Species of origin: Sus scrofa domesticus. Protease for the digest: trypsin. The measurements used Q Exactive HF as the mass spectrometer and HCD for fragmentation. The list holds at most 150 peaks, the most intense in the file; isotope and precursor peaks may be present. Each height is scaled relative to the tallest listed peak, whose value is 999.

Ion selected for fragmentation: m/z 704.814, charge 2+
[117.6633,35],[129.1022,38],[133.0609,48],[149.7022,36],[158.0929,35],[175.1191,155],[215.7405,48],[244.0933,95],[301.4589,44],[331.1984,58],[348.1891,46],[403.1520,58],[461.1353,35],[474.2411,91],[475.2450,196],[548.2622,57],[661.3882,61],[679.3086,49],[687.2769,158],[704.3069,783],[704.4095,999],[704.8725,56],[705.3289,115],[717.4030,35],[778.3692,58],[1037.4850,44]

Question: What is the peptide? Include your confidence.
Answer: DQQC(cam)VVMAENSK, very high, 99%

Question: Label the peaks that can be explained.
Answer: 129.1022 = y1-18, 244.0933 = b2, 348.1891 = y3, 548.2622 = y5, 679.3086 = y6, 778.3692 = y7, 1037.4850 = y9

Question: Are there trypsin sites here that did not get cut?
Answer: There are none.